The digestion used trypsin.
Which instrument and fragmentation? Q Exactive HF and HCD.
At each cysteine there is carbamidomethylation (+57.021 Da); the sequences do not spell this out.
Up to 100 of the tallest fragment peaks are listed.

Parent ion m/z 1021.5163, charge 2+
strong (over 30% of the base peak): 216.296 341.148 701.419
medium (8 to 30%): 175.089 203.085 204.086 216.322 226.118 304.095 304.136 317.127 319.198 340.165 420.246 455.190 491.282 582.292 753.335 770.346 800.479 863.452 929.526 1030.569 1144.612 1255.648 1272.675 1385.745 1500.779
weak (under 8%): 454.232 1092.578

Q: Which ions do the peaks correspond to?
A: a2 175.089 | b2 203.085 | int(PQ) 226.118 | b3 317.127 | y3 319.198 | y4 420.246 | int(PQDL) 454.232 | int(NPQD) 455.190 | y5 491.282 | y7 701.419 | b7-NH3 753.335 | b7 770.346 | y8 800.479 | y16++ 863.452 | y9 929.526 | y10 1030.569 | y11 1144.612 | y12-NH3 1255.648 | y12 1272.675 | y13 1385.745 | y14 1500.779

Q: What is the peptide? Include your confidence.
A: AMNPQDLQNTEVPIATTAK
Confidence: 99%

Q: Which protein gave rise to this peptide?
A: RAB3 GTPase activating non-catalytic protein subunit 2 (RAB3GAP2, A0AAA9T768), residues 1344 to 1362.

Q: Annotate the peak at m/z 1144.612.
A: Assignment for m/z 1144.612: y11, i.e. the last 11 residues (NTEVPIATTAK), charge 1+.

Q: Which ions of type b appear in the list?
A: b2, b3 and b7.

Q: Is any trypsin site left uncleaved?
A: There are none.